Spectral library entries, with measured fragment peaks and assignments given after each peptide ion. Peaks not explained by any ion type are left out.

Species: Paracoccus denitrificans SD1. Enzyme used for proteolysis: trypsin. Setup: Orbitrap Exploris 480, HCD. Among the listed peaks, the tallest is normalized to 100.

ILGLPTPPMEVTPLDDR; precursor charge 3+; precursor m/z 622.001
158.093 (13%) [y1-NH3+],
171.113 (14%) [internal LG],
175.119 (88%) [y1+],
199.108 (13%) [internal PT],
199.181 (51%) [a2+],
201.123 (10%) [internal VT],
227.176 (36%) [b2+],
284.196 (64%) [b3+],
290.146 (47%) [y2+],
308.159 (53%) [y5++],
455.199 (13%) [internal PPME],
554.267 (11%) [internal PPMEV],
615.310 (100%) [y5+],
635.309 (100%) [y11++],
653.294 (12%) [internal PTPPME],
716.360 (45%) [y6+],
1075.509 (10%) [y9+],
1172.555 (18%) [y10+]
Reliability: almost certain, 99%

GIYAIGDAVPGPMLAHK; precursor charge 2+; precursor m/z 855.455
136.076 (32%) [imm(Y)],
143.118 (5%) [a2+],
171.112 (4%) [b2+],
235.107 (9%) [internal YA],
242.150 (3%) [internal AIG],
284.171 (6%) [y2+],
334.176 (46%) [b3+],
343.160 (4%) [internal GDAV],
355.204 (4%) [y3+],
357.177 (4%) [internal AIGD],
377.218 (10%) [a4+],
405.213 (49%) [b4+],
490.303 (6%) [a5+],
496.257 (5%) [internal PGPML],
518.296 (6%) [b5+],
567.296 (9%) [internal PGPMLA],
690.348 (4%) [b7+],
696.383 (6%) [y6+],
753.404 (5%) [y7+],
761.384 (7%) [b8+],
842.438 (3%) [b9-H2O+],
850.460 (100%) [y8+],
949.529 (12%) [y9+],
1020.569 (11%) [y10+],
1135.594 (8%) [y11+],
1192.613 (48%) [y12+],
1305.701 (12%) [y13+],
1376.730 (4%) [y14+]
Reliability: almost certain, 99%

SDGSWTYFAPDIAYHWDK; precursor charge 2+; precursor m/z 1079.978
159.091 (29%) [imm(W)],
203.066 (3%) [b2+],
260.087 (7%) [b3+],
262.140 (7%) [y2+],
324.146 (4%) [internal HW],
329.110 (11%) [b4-H2O+],
347.119 (17%) [b4+],
448.218 (19%) [y3+],
515.185 (17%) [b5-H2O+],
567.266 (4%) [y4-H2O+],
585.278 (37%) [y4+],
616.232 (16%) [b6-H2O+],
634.243 (6%) [b6+],
697.330 (12%) [internal PDIAYH],
748.340 (22%) [y5+],
779.292 (14%) [b7-H2O+],
797.306 (4%) [b7+],
819.379 (14%) [y6+],
926.370 (9%) [b8-H2O+],
932.462 (17%) [y7+],
1047.496 (4%) [y8+],
1126.526 (4%) [y9-H2O+],
1144.541 (100%) [y9+],
1215.573 (51%) [y10+],
1362.654 (56%) [y11+],
1525.708 (40%) [y12+],
1626.758 (30%) [y13+]
Reliability: almost certain, 99%

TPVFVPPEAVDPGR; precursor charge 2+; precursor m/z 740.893
120.081 (4%) [imm(F)],
169.133 (9%) [internal PV-CO],
171.113 (7%) [a2+],
175.119 (7%) [y1+],
197.128 (11%) [internal PV],
199.108 (12%) [b2+],
219.149 (3%) [internal VF-CO],
227.103 (5%) [internal PE],
247.144 (5%) [internal VF],
280.165 (7%) [b3-H2O+],
298.176 (23%) [b3+],
329.193 (81%) [y3+],
344.197 (14%) [internal PVF],
417.249 (10%) [a4+],
420.715 (2%) [y8++],
427.233 (4%) [b4-H2O+],
443.265 (7%) [internal PVFV],
445.244 (39%) [b4+],
469.240 (24%) [y9++],
516.319 (11%) [a5+],
526.304 (10%) [b5-H2O+],
544.312 (19%) [b5+],
609.287 (14%) [internal PPEAVD],
614.327 (3%) [y6+],
840.421 (7%) [y8+],
937.473 (100%) [y9+],
1036.541 (10%) [y10+],
1183.611 (10%) [y11+],
1282.671 (4%) [y12+]
Reliability: almost certain, 99%